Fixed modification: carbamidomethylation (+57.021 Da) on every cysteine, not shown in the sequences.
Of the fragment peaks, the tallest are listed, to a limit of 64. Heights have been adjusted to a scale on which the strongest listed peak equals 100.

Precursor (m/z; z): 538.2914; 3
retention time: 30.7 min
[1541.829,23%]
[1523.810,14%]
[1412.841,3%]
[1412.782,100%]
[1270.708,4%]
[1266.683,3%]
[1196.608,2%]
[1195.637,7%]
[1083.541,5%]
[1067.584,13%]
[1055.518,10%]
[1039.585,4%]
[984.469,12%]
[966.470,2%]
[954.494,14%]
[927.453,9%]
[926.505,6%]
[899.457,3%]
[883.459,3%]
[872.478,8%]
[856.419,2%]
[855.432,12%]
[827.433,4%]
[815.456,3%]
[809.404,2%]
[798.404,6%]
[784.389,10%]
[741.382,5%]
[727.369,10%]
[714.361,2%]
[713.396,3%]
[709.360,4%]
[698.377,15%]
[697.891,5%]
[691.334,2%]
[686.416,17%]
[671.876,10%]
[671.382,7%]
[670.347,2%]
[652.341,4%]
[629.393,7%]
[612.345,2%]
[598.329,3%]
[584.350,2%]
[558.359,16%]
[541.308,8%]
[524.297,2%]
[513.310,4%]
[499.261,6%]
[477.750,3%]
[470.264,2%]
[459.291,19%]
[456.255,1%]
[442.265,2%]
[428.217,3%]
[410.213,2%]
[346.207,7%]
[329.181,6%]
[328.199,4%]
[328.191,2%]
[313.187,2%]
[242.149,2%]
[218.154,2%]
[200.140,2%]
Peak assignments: 218.154 (y2+); 346.207 (y3+); 459.291 (y4+); 558.359 (y5+); 629.393 (y6+); 686.416 (y7+); 815.456 (y8+); 872.478 (y9+); 1270.708 (y12+); 671.382 (y13++); 1412.782 (y14+); 1541.829 (y15+); 499.261 (b5+); 612.345 (b6+); 741.382 (b7+); 798.404 (b8+); 927.453 (b9+); 984.469 (b10+); 1055.518 (b11+); 698.377 (b14++); 200.140 (y2-H2O+); 328.199 (y3-H2O+); 329.181 (y3-NH3+); 442.265 (y4-NH3+); 697.891 (y14-H2O++); 1523.810 (y15-H2O+); 966.470 (b10-H2O+); 584.350 (a6+); 713.396 (a7+); 899.457 (a9+); 242.149 (internal-LQ); 313.187 (internal-LQA); 456.255 (internal-RIEG)
Candidate: AEAARIEGEGAVLQAK
Confidence: 0.99
Chemical formula: C68H117N21O24
Monoisotopic mass: 1611.8580 Da
Matched intensity: 69%
Backbone bonds with an ion: 14 of 15
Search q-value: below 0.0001
From protein: Major vault protein (MVP, Q3SYU9)
Location: 730-745
Species: Bos taurus
Order taken from the database: A15-K16

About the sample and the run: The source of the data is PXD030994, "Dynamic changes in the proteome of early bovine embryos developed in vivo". The sample material stems from Bos taurus. The study follows proteome changes across preimplantation development of bovine embryos produced in vivo in superovulated, inseminated donor cows. Pools of embryos at successive stages (8-12 cell, morula, compact morula, blastocyst in these runs) were compared by label-free spectral counting, with pairwise comparisons between consecutive stages. Conditions of this sample: strain: Holstein (donor dams); material: pooled embryos; setting: developed in vivo; time: blastocyst. Digestion of the proteins employed trypsin. Note that the instrument was timsTOF Pro.